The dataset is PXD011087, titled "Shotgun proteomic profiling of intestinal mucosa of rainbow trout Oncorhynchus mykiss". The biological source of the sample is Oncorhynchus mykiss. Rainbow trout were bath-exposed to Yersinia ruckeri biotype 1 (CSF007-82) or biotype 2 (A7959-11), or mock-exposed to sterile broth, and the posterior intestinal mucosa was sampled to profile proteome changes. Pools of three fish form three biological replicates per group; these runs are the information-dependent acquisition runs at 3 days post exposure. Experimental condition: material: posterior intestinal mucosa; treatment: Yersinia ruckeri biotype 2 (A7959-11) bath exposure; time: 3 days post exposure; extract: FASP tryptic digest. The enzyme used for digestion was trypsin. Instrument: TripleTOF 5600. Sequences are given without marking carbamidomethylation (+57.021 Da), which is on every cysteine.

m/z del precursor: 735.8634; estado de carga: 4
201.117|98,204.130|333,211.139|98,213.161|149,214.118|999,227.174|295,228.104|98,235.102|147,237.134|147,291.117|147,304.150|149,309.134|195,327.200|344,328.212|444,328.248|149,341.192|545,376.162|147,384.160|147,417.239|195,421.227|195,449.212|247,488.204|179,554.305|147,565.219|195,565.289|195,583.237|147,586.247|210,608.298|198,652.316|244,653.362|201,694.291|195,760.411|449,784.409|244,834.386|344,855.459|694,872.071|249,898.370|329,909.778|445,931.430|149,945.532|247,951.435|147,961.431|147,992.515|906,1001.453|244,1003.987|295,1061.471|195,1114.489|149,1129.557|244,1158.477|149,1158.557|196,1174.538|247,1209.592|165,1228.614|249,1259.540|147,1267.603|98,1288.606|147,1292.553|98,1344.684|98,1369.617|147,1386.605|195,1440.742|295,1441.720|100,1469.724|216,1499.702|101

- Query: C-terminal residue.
  Residue: lysine (K).

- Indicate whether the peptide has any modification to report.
  None to report.

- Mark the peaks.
  341.19 → y3+ +HGK
554.31 → y5+ +NV
653.36 → y6+ +V
784.41 → y7+ +M
855.46 → y8+ +A
992.52 → y9+ +H
1129.56 → y10+ +H
565.29 → y10++
1228.61 → y11+ +V
1440.74 → y13+ +PD
1003.99 → y18++
872.07 → y23+++
909.78 → y24+++ +I
214.12 → b2+ +NV
327.20 → b3+ +I
1209.59 → b11+
834.39 → b22+++
213.16 → internal VI
227.17 → internal II
237.13 → internal VH
449.21 → internal PDVH

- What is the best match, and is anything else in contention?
  1. NVIIWGNHSSTQYPDVHHAMVNVHGK - firm